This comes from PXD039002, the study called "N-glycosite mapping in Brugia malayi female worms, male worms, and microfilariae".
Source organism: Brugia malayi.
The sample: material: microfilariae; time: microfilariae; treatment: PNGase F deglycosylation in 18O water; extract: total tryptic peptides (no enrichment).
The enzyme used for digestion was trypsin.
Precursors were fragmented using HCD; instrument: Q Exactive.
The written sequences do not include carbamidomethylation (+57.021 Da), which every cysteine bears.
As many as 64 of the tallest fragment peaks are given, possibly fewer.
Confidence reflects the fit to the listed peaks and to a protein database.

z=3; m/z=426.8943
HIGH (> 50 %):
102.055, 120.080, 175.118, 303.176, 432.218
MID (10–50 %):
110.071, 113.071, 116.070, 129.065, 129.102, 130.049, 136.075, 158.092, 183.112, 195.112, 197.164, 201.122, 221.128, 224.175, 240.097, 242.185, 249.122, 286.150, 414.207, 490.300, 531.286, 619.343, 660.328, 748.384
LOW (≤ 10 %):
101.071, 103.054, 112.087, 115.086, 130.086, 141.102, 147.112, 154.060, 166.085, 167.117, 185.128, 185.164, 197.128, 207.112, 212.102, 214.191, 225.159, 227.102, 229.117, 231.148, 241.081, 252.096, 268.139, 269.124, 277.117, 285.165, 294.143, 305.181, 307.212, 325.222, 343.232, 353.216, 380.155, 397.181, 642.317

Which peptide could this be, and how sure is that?
KLTFEEVEQR (99%)

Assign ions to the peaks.
* 101.071 = Imm-Q
* 102.055 = Imm-E
* 112.087 = Imm-R-NH3
* 120.080 = Imm-F
* 158.092 = y(1)-NH3
* 175.118 = y(1)
* 201.122 = EV-CO internal
* 214.191 = a(2)
* 221.128 = TF-CO internal
* 224.175 = b(2)-H2O
* 225.159 = b(2)-NH3
* 229.117 = EV internal
* 242.185 = b(2)
* 249.122 = TF internal
* 277.117 = FE internal
* 285.165 = y(2)-H2O
* 286.150 = y(2)-NH3
* 303.176 = y(2)
* 325.222 = b(3)-H2O
* 343.232 = b(3)
* 414.207 = y(3)-H2O
* 432.218 = y(3)
* 490.300 = b(4)
* 531.286 = y(4)
* 619.343 = b(5)
* 642.317 = y(5)-H2O
* 660.328 = y(5)
* 748.384 = b(6)

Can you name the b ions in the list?
b2, b3, b4, b5 and b6.

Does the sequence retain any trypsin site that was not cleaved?
Total missed: 1 (after K1).

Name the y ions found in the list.
y1, y2, y3, y4 and y5.

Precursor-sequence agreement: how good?
-0.4 ppm, based on a calculated m/z of 426.8945.